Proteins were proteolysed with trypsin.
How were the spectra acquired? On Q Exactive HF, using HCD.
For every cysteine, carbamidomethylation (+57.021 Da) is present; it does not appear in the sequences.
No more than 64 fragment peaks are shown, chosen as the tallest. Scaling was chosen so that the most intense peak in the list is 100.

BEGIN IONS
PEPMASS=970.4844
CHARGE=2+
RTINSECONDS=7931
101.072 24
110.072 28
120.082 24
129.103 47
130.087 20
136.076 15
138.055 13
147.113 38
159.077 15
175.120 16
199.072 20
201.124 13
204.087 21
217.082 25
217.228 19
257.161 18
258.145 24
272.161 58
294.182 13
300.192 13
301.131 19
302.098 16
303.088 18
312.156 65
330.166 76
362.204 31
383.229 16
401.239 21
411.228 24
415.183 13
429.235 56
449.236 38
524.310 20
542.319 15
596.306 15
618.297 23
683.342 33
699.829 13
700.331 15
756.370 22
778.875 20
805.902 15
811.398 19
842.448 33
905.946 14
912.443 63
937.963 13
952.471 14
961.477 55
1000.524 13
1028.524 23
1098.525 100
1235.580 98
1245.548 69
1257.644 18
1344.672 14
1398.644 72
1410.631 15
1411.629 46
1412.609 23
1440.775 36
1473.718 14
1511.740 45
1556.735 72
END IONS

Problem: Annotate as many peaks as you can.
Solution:
147.11,y1
362.20,y3
449.24,y4
596.31,y5
683.34,y6
811.40,y7
912.44,y8
1098.53,y9
1235.58,y10
618.30,y10 2+
1398.64,y11
699.83,y11 2+
1511.74,y12
756.37,y12 2+
805.90,y13 2+
217.08,b2
330.17,b3
429.24,b4
542.32,b5
842.45,b7
1028.52,b8
1257.64,b10
1344.67,b11
129.10,y1-H2O
130.09,y1-NH3
257.16,y2-H2O
258.15,y2-NH3
199.07,b2-H2O
312.16,b3-H2O
411.23,b4-H2O
524.31,b5-H2O
1473.72,b12-H2O
401.24,a4
1000.52,a8
961.48,precursor-H2O 2+
201.12,internal SL
300.19,internal SLV
301.13,internal YH
101.07,Q immonium
110.07,H immonium
120.08,F immonium
136.08,Y immonium
700.33,y11 2+ isotope

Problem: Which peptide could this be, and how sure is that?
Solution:
  ESLVLYHWTQSFSSQK | 0.99

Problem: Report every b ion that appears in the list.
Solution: b2, b3, b4, b5, b7, b8, b10 and b11.